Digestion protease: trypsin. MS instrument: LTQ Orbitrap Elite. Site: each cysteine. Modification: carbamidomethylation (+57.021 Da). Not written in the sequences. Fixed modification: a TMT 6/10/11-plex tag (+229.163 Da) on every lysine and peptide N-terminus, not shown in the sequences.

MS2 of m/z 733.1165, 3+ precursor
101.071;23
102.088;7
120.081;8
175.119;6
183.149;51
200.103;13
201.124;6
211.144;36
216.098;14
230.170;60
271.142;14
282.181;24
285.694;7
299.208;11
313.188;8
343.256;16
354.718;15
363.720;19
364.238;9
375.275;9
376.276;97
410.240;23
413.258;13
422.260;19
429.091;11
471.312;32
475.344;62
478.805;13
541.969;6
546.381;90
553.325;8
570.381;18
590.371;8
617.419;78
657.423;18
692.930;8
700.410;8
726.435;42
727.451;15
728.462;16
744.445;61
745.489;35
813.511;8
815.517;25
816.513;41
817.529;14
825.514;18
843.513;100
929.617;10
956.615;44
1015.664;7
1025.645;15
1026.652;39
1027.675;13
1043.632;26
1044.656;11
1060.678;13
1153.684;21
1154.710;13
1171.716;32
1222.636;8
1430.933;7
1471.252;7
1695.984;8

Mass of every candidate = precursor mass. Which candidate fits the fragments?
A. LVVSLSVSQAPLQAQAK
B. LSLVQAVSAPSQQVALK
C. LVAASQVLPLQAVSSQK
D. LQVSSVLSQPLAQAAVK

Option D. In terms of matched b and y ions, the counts are 2 for A, 2 for B, 2 for C and 14 for D.

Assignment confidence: very high
Explained peaks: 101.071 is Q immonium, 183.149 is internal PL-CO, 200.103 is internal AQ, 201.124 is internal LS, 211.144 is internal PL, 216.098 is internal SQ, 230.170 is whole tag, 271.142 is internal AQA, 282.181 is internal PLA, 313.188 is internal LAQ, 343.256 is b1, 376.276 is y1, 410.240 is internal QPLA, 471.312 is b2, 475.344 is y2, 546.381 is y3, 570.381 is b3, 617.419 is y4, 726.435 is b5-H2O, 727.451 is y12^2+, 744.445 is b5, 815.517 is a6, 816.513 is y6, 843.513 is b6, 1026.652 is y8, 1043.632 is b8, 1153.684 is b9-H2O, 1154.710 is y9